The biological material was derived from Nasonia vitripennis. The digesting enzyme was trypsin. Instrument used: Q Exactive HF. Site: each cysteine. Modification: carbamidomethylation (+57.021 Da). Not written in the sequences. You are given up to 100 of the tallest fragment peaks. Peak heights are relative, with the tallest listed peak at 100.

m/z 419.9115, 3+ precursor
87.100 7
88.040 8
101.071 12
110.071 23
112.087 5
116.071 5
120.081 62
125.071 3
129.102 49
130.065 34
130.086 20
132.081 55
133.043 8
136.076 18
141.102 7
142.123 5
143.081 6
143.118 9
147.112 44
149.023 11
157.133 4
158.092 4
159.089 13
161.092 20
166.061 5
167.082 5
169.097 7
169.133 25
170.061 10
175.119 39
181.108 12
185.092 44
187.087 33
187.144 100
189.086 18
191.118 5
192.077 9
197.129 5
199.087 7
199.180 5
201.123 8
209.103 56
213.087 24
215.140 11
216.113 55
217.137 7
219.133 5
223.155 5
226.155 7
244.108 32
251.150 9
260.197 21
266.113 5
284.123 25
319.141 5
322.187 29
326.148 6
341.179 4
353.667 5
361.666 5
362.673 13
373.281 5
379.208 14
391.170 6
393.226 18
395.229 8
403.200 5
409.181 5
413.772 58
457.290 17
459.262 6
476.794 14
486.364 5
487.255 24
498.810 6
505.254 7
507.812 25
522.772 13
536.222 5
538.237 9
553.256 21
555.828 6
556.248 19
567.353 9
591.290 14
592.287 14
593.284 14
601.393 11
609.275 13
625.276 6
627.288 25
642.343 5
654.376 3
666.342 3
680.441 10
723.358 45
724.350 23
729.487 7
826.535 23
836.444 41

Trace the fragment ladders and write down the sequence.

A precursor at m/z 419.9115 with charge 3+ means a neutral mass of 1256.713 Da.

y series, reading in from the C-terminus, initial value water plus a proton (19.018):
y1 147.112: +128.094 = K
y2 260.197: +113.085 = L/I
y3 373.281: +113.084 = L/I
y4 486.364: +113.083 = L/I
y5 601.393: +115.029 = D
y6 729.487: +128.094 = K
y7 826.535: +97.048 = P
What remains between the final y ion and the whole peptide (MH+)? 431.18 = a gap, not read here

So far the sequence reads [431.18 Da]PKDLLLK, with masses in place of the unread parts. Read L as L or I.

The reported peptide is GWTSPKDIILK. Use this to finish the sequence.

431.18: GWTS, 431.180 by calculation
Peptide mass: 1256.713 Da (calculated).

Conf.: 99%
Peak labels:
  147.112 y1
  260.197 y2
  373.281 y3
  187.144 y3²⁺
  486.364 y4
  601.393 y5
  729.487 y6
  826.535 y7
  413.772 y7²⁺
  457.290 y8²⁺
  507.812 y9²⁺
  244.108 b2
  129.102 y1-H2O
  130.086 y1-NH3
  498.810 y9-H2O²⁺
  216.113 a2
  341.179 internal-PKD
  567.353 internal-PKDII
  88.040 imm. D
  159.089 imm. W
Likely co-fragmented peptide: TIAHLGLCAFR/3 at m/z 420.23, with y1 175.119, b2 215.140, y2 322.187, y3 393.226, y4 553.256, y5 666.342, y6 723.358, y7 836.444